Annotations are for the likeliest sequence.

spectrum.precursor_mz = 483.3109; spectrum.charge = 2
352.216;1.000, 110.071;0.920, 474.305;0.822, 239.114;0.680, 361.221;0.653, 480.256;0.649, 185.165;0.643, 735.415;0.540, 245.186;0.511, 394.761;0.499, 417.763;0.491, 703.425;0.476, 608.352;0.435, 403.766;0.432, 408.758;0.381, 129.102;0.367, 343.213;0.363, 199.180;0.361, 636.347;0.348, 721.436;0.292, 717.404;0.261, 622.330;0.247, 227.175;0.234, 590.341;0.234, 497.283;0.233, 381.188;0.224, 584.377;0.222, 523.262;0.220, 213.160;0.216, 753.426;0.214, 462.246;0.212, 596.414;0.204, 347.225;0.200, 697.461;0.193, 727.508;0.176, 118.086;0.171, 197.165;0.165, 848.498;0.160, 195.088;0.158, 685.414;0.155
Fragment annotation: 245.186 = y2, 727.508 = y7, 239.114 = b2, 381.188 = b4, 480.256 = b5, 608.352 = b6, 721.436 = b7, 361.221 = b7(2+), 417.763 = b8(2+), 227.175 = y2-18, 462.246 = b5-18, 590.341 = b6-18, 703.425 = b7-18, 352.216 = b7-18(2+), 408.758 = b8-18(2+), 474.305 = prec-18(2+), 110.071 = Imm-H
Candidates:
#1 HTAAVKLLL: 0.99
Modifications: none | Chemical formula: C45H80N12O11 | Calculated monoisotopic mass: 964.6070 Da | Precursor error: +0.3 ppm | Cleavages seen: 6 of 8 | From protein: Ankyrin repeat domain-containing protein 17 (ANKRD17, O75179) | Protein positions: 1230-1238 | Taxon: Homo sapiens | Neutral mass: 964.607 Da | Residues the ladder does not order: H1-T2

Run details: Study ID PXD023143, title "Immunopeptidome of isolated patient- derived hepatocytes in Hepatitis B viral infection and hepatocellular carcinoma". Species of origin: Homo sapiens. Conditions of this sample: extract: HLA-I bound peptides (immunoprecipitation). The workflow contained no protease digestion step. Setup: Orbitrap Fusion Lumos, HCD.